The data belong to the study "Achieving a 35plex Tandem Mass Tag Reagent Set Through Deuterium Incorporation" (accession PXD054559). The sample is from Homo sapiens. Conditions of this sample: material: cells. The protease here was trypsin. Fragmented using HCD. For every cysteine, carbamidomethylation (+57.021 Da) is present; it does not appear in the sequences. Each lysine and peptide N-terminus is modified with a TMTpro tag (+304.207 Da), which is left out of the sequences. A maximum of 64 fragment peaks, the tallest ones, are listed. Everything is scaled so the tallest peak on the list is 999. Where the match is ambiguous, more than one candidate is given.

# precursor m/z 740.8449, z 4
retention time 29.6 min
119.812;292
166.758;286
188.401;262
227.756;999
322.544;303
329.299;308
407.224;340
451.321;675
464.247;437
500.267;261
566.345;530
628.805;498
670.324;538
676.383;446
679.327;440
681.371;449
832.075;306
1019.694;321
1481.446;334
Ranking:
  ELEHNAEETYGENDENTDDK: 0.90
PTMs: only the fixed ones | Elemental formula: C110[13C]14H188N28[15N]4O51 | Error: +1.8 ppm | Explained intensity: 54% | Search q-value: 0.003 | From protein: Golgi integral membrane protein 4 (GOLIM4, O00461) | Position in protein: 632-651 | Organism: Homo sapiens
Identified fragments: 451.321 is y1; 566.345 is y2; 681.371 is y3; 676.383 is b3; 407.224 is b4²⁺; 464.247 is b5²⁺; 628.805 is b8²⁺; 679.327 is b9²⁺; 670.324 is b9-H2O²⁺